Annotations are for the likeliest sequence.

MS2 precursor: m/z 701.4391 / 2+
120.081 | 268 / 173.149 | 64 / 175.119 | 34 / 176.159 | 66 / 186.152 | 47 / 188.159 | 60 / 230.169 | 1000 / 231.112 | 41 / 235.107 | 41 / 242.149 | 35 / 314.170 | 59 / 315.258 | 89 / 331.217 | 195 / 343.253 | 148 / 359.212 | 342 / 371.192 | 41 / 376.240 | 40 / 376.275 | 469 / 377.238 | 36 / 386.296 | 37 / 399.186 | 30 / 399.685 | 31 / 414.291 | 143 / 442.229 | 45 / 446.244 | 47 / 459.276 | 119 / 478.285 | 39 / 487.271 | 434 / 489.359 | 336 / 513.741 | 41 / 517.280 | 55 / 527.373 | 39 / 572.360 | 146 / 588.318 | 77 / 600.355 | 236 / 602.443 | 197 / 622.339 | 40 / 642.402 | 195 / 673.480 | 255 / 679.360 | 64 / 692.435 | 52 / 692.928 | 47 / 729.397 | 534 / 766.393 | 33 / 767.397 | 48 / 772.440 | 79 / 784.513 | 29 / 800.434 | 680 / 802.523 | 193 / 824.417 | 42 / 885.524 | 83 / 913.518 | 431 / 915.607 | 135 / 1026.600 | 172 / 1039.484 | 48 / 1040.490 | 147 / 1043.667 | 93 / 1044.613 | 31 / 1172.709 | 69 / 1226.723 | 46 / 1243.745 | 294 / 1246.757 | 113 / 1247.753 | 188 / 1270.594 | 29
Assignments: y1 (376.275) | y2 (489.359) | y3 (602.443) | y4 (673.480) | y5 (802.523) | y6 (915.607) | y7 (1043.667) | b1 (359.212) | b2 (487.271) | b3 (600.355) | b4 (729.397) | b5 (800.434) | b6 (913.518) | b7 (1026.600) | y5-H2O (784.513) | a1 (331.217) | a2 (459.276) | a3 (572.360) | a5 (772.440) | a6 (885.524) | p-H2O++ (692.435) | p-NH3++ (692.928) | int. QL (242.149) | int. LEA (314.170) | int. QLE (371.192) | int. QLEA (442.229) | tag ion (230.169)
Shortlist:
* [TMT6plex]-EQLEAIIK[TMT6plex]: 95%
Mods: a TMT 6/10/11-plex tag on the N-terminus and a TMT 6/10/11-plex tag on K8
Precursor error: -0.6 ppm
Intensity explained: 69%
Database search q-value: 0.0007
Measured neutral mass: 1400.864 Da
Residues whose order the peaks leave open: none

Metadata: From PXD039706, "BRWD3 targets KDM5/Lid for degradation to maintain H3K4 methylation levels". This one is from Drosophila melanogaster. 18-24 h embryos lysed in NP40 buffer; anti-HA magnetic bead IP; methanol/chloroform precipitation, trypsin digestion, TMT10plex labelling, pooled; MudPIT (C18/SCX) nanoLC-MS/MS with data-dependent HCD on Orbitrap. The sample: material: embryos; time: 18-24 h after egg laying; extract: anti-HA immunoprecipitation; mixed conditions: BRWD3-HA IP and Oregon-R control IP, 3 replicates each. The proteins had been digested by trypsin. Instrument: Orbitrap Fusion; fragmentation: HCD.